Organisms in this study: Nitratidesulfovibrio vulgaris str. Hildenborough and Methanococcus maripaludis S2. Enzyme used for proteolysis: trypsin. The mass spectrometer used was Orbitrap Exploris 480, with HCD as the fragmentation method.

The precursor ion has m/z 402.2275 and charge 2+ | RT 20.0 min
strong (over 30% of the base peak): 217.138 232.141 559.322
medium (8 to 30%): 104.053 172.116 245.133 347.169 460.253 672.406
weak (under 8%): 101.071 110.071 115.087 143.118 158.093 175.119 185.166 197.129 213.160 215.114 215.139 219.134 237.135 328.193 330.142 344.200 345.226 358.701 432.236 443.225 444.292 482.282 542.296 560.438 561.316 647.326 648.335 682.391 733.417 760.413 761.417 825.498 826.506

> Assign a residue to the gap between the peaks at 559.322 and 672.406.
A residue mass of 113.084, that of leucine or isoleucine (L/I), matches the observed gap of 113.084.

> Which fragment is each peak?
175.119  y1 +R
232.141  y2 +G
347.169  y3 +D
460.253  y4 +I
559.322  y5 +V
672.406  y6 +I
245.133  b2 +MI
344.200  b3 +V
158.093  y1-NH3
215.114  y2-NH3
330.142  y3-NH3
443.225  y4-NH3
542.296  y5-NH3
328.193  y6-NH3^2+
217.138  a2
185.166  int IV-CO
213.160  int IV
104.053  imm. M

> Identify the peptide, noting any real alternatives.
MIVIDGR
Chance of being right: 0.99
Probably co-isolated: AAVHGPNLVGLR (3+, m/z 401.91): y3 345.226, y4 444.292, b7 647.326, b8 760.413, y8 825.498